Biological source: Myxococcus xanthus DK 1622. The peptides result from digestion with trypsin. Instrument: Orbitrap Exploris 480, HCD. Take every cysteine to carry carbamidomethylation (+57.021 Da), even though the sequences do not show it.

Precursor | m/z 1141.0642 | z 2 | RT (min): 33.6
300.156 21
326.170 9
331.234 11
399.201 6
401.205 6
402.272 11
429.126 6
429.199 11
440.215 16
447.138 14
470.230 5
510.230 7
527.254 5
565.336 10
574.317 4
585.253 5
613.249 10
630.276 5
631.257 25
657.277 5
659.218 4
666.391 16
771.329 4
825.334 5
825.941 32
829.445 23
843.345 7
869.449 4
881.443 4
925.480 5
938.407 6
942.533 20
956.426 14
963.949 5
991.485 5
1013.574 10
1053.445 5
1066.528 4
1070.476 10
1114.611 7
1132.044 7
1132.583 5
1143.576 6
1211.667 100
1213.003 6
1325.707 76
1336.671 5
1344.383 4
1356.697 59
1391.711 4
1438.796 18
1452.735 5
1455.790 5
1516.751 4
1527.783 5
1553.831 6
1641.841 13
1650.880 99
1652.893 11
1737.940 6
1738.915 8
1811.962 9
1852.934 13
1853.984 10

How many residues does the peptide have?
Length: 21 residues.

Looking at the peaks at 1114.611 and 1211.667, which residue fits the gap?
Spacing 97.056 -> proline (P), residue mass 97.053.

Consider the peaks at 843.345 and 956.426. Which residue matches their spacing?
The step is 113.081; leucine or isoleucine (L/I) has residue mass 113.084 and matches it.

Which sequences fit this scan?
ALDEN(deam)SPDINPTALYTYAAIK
Match confidence: fairly high, 95%

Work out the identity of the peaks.
331.234 → y3
402.272 → y4
565.336 → y5
666.391 → y6
829.445 → y7
942.533 → y8
1013.574 → y9
1114.611 → y10
1211.667 → y11
1325.707 → y12
1438.796 → y13
1553.831 → y14
1650.880 → y15
825.941 → y15++
869.449 → y16++
1852.934 → y17
991.485 → y18++
300.156 → b3
429.199 → b4
631.257 → b6
843.345 → b8
956.426 → b9
1070.476 → b10
613.249 → b6-H2O
825.334 → b8-H2O
938.407 → b9-H2O
1053.445 → b10-NH3
401.205 → a4
1132.044 → precursor-H2O++
326.170 → internal PDI
440.215 → internal PDIN
447.138 → internal DEN(deam)S

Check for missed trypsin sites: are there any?
There are none.

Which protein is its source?
Myo-inositol-1-phosphate synthase (MXAN_0452, Q1DF51), residues 190 to 210.

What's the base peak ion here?
m/z 1211.667 is y11: the last 11 residues (PTALYTYAAIK), charge 1+.

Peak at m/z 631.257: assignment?
The peak at m/z 631.257 is b6: the first 6 residues (ALDENS), charge 1+.